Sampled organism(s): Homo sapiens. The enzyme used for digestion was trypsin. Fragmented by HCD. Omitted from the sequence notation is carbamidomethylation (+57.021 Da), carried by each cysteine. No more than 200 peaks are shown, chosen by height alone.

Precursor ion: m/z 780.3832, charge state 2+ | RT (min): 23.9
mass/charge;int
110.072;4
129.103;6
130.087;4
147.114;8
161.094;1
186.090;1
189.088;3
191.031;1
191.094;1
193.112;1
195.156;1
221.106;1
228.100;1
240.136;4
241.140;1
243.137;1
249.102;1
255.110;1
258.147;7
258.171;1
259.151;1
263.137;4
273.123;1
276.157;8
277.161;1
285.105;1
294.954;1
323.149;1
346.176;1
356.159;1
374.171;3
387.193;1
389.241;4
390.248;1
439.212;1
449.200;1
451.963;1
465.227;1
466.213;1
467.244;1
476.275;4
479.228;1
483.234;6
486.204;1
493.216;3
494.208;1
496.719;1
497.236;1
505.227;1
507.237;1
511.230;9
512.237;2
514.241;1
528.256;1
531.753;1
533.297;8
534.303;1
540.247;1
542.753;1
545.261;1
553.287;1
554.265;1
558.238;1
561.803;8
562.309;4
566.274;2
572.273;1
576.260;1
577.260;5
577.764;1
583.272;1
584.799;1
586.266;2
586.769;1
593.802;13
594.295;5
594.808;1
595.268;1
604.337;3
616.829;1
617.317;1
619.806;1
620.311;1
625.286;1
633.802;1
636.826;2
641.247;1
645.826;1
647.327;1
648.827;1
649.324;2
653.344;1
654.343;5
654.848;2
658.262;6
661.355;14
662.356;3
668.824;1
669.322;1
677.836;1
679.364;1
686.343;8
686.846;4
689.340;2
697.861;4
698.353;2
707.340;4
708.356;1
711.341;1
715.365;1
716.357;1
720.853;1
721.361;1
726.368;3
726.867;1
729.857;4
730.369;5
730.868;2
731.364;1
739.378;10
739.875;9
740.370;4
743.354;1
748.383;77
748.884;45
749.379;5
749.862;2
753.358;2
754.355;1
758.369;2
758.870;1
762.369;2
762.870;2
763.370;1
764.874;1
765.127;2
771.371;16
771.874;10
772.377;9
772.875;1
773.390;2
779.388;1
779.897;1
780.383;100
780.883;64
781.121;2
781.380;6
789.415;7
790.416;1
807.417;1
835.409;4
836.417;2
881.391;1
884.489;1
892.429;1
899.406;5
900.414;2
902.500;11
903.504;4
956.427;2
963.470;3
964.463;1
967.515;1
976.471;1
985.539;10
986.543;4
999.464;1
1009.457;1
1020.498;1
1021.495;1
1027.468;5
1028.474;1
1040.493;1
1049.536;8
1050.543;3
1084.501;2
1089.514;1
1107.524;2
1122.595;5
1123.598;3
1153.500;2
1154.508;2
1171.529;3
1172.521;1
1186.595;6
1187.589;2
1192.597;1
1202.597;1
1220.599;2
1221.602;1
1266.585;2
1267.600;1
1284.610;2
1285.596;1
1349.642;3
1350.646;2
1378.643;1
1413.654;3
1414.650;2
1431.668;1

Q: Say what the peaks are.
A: imm. H at 110.072, y1-H2O+ at 129.103, y1-NH3+ at 130.087, y1+ at 147.114, a2+ at 161.094, int(GQ) at 186.090, b2+ at 189.088, b3-H2O+ at 228.100, int(LE) at 243.137, int(SGQ-H2O) at 255.110, y2-H2O+ at 258.147, y2-H2O+ iso1 at 259.151, int(SGQ) at 273.123, y2+ at 276.157, y2+ iso1 at 277.161, int(HM(+15.99)) at 285.105, int(GQH) at 323.149, a4+ at 346.176, b4-H2O+ at 356.159, b4+ at 374.171, y3+ at 389.241, y3+ iso1 at 390.248, y4+ at 476.275, a5+ at 483.234, b5-H2O+ at 493.216, b5+ at 511.230, b5+ iso1 at 512.237, b10++ at 514.241, y5+ at 533.297, y5+ iso1 at 534.303, b11++ at 542.753, y11-CH4SO++ at 561.803, y11-CH4SO++ iso1 at 562.309, b12-H2O++ at 577.260, b12-H2O++ iso1 at 577.764, y11-H2O++ at 584.799, b12++ at 586.266, b12++ iso1 at 586.769, y11++ at 593.802, y6+ at 604.337, b13-H2O++ at 633.802, y12-H2O++ at 648.827, y12-NH3++ at 649.324, y13-CH4SO++ at 654.343, y13-CH4SO++ iso1 at 654.848, b6+ at 658.262, y7+ at 661.355, y7+ iso1 at 662.356, y13-NH3++ at 677.836, y13++ at 686.343, y13++ iso1 at 686.846, y14-CH4SO++ at 697.861, y14-H2O++ at 720.853, y14-H2O++ iso1 at 721.361, y14++ at 729.857, p-CH4SO++ at 748.383, p-CH4SO++ iso1 at 748.884, p-H2O++ at 771.371, p-H2O++ iso1 at 771.874, p-H2O++ iso2 at 772.377, p-H2O++ iso3 at 772.875, p++ at 780.383, p++ iso1 at 780.883, p++ iso2 at 781.380, y8+ at 789.415, y8+ iso1 at 790.416, b8-CH4SO+ at 835.409, b8-CH4SO+ iso1 at 836.417, y9-H2O+ at 884.489, b9-CH4SO+ at 892.429, b8+ at 899.406, b8+ iso1 at 900.414, y9+ at 902.500, y9+ iso1 at 903.504, b9+ at 956.427, b10-CH4SO+ at 963.470, y10-CH4SO+ at 985.539, y10-CH4SO+ iso1 at 986.543, b10-H2O+ at 1009.457, b11-CH4SO+ at 1020.498, b11-CH4SO+ iso1 at 1021.495, b10+ at 1027.468, b10+ iso1 at 1028.474, y10+ at 1049.536, y10+ iso1 at 1050.543, b11+ at 1084.501, b12-CH4SO+ at 1107.524, y11-CH4SO+ at 1122.595, y11-CH4SO+ iso1 at 1123.598, b12+ at 1171.529, y11+ at 1186.595, y11+ iso1 at 1187.589, b13+ at 1284.610, b14+ at 1413.654, b14+ iso1 at 1414.650

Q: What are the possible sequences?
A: TSGQHM(+15.99)IQGAGSLEK, probability 0.99

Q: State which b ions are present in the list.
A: b2, b4, b5, b6, b8, b9, b10, b11, b12, b13 and b14.

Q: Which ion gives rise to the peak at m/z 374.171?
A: The ion at m/z 374.171 is b4+, corresponding to the first 4 residues (TSGQ), charge 1+.

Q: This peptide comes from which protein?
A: Rho GTPase-activating protein 7 (DLC1, Q96QB1), residues 135 to 149.

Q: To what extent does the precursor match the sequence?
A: Theoretical m/z 780.3778; mass error +7.0 ppm.